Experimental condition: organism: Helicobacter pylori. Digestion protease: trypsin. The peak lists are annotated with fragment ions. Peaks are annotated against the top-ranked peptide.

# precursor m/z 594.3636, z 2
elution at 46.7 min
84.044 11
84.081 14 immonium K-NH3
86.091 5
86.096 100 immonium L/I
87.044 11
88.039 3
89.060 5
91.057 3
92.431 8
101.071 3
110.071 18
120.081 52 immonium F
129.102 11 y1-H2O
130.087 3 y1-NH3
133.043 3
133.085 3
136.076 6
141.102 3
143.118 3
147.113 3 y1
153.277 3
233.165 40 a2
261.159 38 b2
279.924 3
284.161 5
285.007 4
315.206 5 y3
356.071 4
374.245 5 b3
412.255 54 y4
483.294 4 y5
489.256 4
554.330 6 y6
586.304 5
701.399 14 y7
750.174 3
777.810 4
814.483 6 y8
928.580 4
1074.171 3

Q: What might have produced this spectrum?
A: LFILFAAPPAK (confidence 99%)

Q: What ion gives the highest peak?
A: m/z 86.096: immonium L/I, the immonium ion of leucine or isoleucine.

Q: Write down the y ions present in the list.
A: y1, y3, y4, y5, y6, y7 and y8.

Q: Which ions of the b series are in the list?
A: b2 and b3.